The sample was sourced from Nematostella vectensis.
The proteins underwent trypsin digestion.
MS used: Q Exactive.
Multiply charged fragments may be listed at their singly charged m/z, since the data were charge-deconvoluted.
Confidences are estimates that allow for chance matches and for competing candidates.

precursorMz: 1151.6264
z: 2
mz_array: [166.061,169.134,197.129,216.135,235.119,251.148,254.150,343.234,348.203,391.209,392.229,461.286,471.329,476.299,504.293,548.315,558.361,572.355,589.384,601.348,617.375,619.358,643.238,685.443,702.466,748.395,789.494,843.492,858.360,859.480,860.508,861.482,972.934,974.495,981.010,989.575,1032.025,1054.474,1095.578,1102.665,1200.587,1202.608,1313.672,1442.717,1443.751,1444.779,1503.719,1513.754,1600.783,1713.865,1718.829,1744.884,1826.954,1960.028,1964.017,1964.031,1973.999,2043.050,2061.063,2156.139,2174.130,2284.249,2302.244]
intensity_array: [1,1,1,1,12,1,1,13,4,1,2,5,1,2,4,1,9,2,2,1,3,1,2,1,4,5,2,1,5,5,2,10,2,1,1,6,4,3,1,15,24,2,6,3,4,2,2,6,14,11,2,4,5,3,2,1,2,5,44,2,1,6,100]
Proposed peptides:
1. LKPHLLSAEIPEDWDSKPVK (high)
PTMs: none
Elemental formula: C106H168N26O31
Explained intensity: 81%
Bond coverage: 14 of 19
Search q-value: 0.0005
Precursor neutral mass: 2301.238 Da
Order taken from the database: L1-K2, P11-E12, D13-D15, P18-V19
Peak labels: 169.134 is int PV-CO, 197.129 is int PV, 216.135 is int SK, 235.119 is int PH, 251.148 is int HL, 343.234 is y3, 348.203 is int PHL, 461.286 is int PHLL, 471.329 is y4, 476.299 is b4, 548.315 is int PHLLS, 558.361 is y5, 572.355 is b5-NH3, 589.384 is b5, 619.358 is int PHLLSA, 643.238 is int PEDWD, 685.443 is b6-NH3, 702.466 is b6, 789.494 is b7, 974.495 is y8, 989.575 is b9, 1102.665 is b10, 1200.587 is y10, 1313.672 is y11, 1442.717 is y12, 1513.754 is y13, 1600.783 is y14, 1713.865 is y15, 1744.884 is b15, 1826.954 is y16, 1960.028 is b17, 1964.017 is y17, 2043.050 is y18-H2O, 2061.063 is y18, 2156.139 is b19, 2302.244 is prec